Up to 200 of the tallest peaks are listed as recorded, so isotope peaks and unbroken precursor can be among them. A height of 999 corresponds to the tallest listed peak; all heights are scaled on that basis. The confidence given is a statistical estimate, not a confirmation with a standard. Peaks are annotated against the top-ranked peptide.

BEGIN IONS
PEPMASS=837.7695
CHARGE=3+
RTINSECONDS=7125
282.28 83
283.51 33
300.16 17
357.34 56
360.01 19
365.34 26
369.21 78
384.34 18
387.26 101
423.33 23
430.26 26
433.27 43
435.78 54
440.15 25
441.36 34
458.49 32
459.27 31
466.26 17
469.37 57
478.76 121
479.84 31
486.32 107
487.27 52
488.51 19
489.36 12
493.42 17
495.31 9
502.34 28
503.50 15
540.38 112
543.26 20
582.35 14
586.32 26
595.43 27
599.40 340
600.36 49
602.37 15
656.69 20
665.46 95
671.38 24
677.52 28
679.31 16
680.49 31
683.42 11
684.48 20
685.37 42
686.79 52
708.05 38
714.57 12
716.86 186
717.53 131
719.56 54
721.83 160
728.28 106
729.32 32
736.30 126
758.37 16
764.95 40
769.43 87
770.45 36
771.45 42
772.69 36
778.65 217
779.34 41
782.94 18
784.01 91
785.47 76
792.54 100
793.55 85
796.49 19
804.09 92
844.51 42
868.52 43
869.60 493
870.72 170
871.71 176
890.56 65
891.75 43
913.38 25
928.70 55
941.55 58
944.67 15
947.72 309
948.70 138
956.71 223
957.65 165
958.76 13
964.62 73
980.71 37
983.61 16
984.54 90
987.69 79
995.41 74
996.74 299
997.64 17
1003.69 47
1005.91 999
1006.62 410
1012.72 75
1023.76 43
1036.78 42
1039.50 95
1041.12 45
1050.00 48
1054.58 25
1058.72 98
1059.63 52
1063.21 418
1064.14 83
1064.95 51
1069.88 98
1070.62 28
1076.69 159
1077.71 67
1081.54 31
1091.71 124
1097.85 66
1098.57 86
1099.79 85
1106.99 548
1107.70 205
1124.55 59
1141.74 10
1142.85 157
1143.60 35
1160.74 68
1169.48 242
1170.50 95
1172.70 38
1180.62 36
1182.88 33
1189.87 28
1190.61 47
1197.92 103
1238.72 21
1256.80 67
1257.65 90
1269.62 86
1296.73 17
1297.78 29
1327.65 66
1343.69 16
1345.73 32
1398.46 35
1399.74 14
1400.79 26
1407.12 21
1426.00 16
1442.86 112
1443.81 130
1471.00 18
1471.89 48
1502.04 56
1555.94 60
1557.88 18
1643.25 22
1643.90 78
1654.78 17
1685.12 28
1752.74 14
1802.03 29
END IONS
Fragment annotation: 1005.91 [y21(2+)], 1106.99 [y23(2+)], 869.60 [y9], 1063.21 [y22(2+)], 599.40 [b6 or y13(2+)], 996.74 [y21-H2O(2+)], 1169.48 [b25(2+)], 956.71 [y10], 778.65 [b16(2+)], 957.65 [y10 iso1], 721.83 [b15(2+)], 736.30 [y16(2+)], 1442.86 [b15], 1197.92 [y13], 387.26 [b4], 792.54 [y17(2+)], 1069.88 [y11], 769.43 [b16-H2O(2+)], 1098.57 [b11], 282.28 [b3-H2O], 1012.72 [b22(2+)], 1555.94 [b16], 928.70 [b9], 502.34 [b5], 1685.12 [y18]
Proposed peptide: (+27.99)-VTASDPLDTLGSEGALSPGGVASLLR
Certainty: 0.35
Observed mass: 2510.287 Da

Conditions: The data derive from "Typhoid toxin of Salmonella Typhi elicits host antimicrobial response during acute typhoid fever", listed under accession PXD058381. This sample is of Homo sapiens origin. Plasma immunodepleted of 14 abundant proteins (MARS-14), acetone precipitated, S-Trap trypsin digestion; nanoLC (125 min gradient, C18) on Orbitrap Elite, label-free quantification with MaxQuant. Recorded for this sample: material: blood plasma, immunodepleted of 14 abundant proteins. Digestion of the proteins employed trypsin. The mass spectrometer used was LTQ Orbitrap Elite, with CID as the fragmentation method. Fragment masses are of low resolution, good to about 0.5 m/z.